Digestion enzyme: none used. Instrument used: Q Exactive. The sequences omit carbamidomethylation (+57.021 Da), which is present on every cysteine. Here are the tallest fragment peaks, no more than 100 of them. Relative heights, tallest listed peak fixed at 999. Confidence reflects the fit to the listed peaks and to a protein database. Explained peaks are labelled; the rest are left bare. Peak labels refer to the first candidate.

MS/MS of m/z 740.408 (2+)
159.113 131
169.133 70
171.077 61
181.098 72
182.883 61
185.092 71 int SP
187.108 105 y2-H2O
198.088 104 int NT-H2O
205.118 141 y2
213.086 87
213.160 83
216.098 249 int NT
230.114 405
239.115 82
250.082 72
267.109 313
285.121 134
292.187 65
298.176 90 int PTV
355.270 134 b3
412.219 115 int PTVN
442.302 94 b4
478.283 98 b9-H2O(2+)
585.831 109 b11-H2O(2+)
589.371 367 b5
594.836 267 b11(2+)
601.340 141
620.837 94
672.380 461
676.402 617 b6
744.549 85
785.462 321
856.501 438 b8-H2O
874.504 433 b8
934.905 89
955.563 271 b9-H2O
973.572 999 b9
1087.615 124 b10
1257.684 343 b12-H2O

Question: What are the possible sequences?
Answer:
1. KLISFSPTVNTSVS 99%